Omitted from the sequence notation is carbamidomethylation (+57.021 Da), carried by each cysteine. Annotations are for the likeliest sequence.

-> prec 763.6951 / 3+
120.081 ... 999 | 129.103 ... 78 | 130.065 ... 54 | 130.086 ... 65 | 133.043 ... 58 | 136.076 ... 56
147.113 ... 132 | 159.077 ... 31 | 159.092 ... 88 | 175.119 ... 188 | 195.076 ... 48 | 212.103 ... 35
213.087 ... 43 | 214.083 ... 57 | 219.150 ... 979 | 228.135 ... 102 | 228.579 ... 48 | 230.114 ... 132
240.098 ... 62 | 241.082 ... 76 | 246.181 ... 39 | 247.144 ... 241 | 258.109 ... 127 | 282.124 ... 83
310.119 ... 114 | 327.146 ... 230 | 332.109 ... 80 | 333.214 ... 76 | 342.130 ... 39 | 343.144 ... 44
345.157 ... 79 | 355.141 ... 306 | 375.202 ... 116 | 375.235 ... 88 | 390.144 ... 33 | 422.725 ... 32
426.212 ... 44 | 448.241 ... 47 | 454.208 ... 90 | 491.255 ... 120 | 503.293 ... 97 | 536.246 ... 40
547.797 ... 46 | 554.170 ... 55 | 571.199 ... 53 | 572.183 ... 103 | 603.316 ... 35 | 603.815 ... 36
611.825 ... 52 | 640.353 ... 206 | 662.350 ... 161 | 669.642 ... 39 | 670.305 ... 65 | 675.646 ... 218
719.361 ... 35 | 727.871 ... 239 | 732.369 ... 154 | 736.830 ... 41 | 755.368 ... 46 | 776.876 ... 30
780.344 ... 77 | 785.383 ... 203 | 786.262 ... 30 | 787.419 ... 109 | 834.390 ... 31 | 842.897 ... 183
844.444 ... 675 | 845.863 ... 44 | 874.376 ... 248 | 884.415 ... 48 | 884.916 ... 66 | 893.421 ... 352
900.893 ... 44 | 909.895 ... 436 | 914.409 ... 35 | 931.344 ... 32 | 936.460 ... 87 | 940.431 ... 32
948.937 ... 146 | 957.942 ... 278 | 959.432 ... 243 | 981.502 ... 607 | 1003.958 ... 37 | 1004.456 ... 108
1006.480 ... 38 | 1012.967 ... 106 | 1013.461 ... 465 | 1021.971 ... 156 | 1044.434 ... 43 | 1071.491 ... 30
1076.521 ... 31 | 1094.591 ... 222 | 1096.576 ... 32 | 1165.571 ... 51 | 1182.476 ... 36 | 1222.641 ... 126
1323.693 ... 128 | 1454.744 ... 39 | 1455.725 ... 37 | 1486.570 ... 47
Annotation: 175.119 [y(1)], 375.235 [y(3)], 503.293 [y(4)], 640.353 [y(5)], 787.419 [y(6)], 844.444 [y(7)], 422.725 [y(7)^2], 981.502 [y(8)], 491.255 [y(8)^2], 1094.591 [y(9)], 547.797 [y(9)^2], 1222.641 [y(10)], 611.825 [y(10)^2], 1323.693 [y(11)], 662.350 [y(11)^2], 1454.744 [y(12)], 727.871 [y(12)^2], 785.383 [y(13)^2], 842.897 [y(14)^2], 893.421 [y(15)^2], 1021.971 [y(17)^2], 247.144 [b(2)], 375.202 [b(3)], 603.316 [y(10)-NH3^2], 719.361 [y(12)-NH3^2], 776.876 [y(13)-NH3^2], 834.390 [y(14)-NH3^2], 884.415 [y(15)-H2O^2], 884.916 [y(15)-NH3^2], 1012.967 [y(17)-H2O^2], 1013.461 [y(17)-NH3^2], 219.150 [a(2)], 212.103 [TQ-H2O internal], 228.135 [VQ internal], 230.114 [TQ internal], 240.098 [QE-H2O internal], 258.109 [QE internal], 332.109 [TDD internal], 120.081 [imm. F], 603.815 [y(10)-NH3^2+i]
Likeliest peptide: FVQETDDMTQLHGFHQSLR
How sure: confident
Theoretical neutral mass: 2288.0644 Da
Bond coverage: 16 of 18
Species: Homo sapiens

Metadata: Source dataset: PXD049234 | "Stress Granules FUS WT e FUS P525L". Sampled organism(s): Homo sapiens. Sample details: material: stress granule immunoprecipitate; genotype: FUS P525L; treatment: anti-GFP pull-down (GFP-G3BP1); stress: sodium arsenite 0.5 mM. Peptides were generated by digestion with trypsin. The instrument was Orbitrap Exploris 480, and the fragmentation method was HCD.